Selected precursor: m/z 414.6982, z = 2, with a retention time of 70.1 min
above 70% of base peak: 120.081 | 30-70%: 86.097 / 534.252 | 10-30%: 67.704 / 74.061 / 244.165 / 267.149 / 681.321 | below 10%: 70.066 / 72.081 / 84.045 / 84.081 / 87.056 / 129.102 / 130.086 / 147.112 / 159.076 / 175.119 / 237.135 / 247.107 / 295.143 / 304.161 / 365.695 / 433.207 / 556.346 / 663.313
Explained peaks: 84.081 is imm(K-NH3), 87.056 is imm(N), 120.081 is imm(F), 129.102 is y1-H2O, 130.086 is y1-NH3, 147.112 is y1, 159.076 is int SA, 267.149 is a2, 295.143 is b2, 534.252 is y5, 663.313 is y6-H2O, 681.321 is y6
Proposed peptide: FFNDSAK [fairly confident]
Mods: none
Chemical formula: C38H53N9O12
Monoisotopic mass: 827.3814 Da
Precursor error: +0.6 ppm
Intensity explained: 60%
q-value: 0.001
Neutral mass: 827.382 Da
Stretches of unproven order: N3-A6

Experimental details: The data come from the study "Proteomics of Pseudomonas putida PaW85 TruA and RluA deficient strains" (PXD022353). Organism(s): Pseudomonas putida KT2440. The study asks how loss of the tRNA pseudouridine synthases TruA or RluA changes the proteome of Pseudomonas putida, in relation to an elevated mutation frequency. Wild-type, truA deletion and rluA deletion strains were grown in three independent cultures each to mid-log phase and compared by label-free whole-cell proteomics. Sample details: strain: PaW85 (KT2440 isogenic); material: whole cells; genotype: wild type; medium: M9 glucose + casamino acids; time: mid-log phase. Peptides were generated by digestion with trypsin. Acquired on LTQ Orbitrap XL.